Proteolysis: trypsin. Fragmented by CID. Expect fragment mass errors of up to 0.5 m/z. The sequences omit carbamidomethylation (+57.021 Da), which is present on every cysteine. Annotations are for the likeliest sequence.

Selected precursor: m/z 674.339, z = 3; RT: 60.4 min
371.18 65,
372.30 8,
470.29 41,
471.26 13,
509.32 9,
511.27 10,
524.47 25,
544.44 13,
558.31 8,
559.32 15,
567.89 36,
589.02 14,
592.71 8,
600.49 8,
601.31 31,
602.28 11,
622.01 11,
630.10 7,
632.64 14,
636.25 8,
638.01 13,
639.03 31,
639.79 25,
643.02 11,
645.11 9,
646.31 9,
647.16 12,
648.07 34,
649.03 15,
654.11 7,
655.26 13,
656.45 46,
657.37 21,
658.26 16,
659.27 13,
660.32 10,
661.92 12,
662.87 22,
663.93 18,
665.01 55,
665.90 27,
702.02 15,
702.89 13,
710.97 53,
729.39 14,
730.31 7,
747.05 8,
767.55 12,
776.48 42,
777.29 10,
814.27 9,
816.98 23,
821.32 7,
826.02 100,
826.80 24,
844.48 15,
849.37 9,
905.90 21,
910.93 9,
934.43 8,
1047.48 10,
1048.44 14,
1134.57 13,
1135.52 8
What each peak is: 371.18 = y3 +PVR, 470.29 = y4 +V, 601.31 = y5 +M, 729.39 = y7 +GA, 844.48 = y8 +D, 544.44 = y10²⁺ +NE, 747.05 = y13²⁺ +EYL, 821.32 = b7, 934.43 = b8 +L, 1048.44 = b9 +N, 710.97 = b13²⁺, 776.48 = b14²⁺ +M, 826.02 = b15²⁺ +V, 511.27 = b5-H2O, 816.98 = b15-H2O²⁺, 372.30 = y3+i, 471.26 = y4+i, 602.28 = y5+i, 730.31 = y7+i
Call: TQVTVEYLNEDGAMVPVR [firm]
Modified residues: none
Elemental formula: C87H141N23O30S
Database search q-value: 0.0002
Precursor neutral mass: 2019.995 Da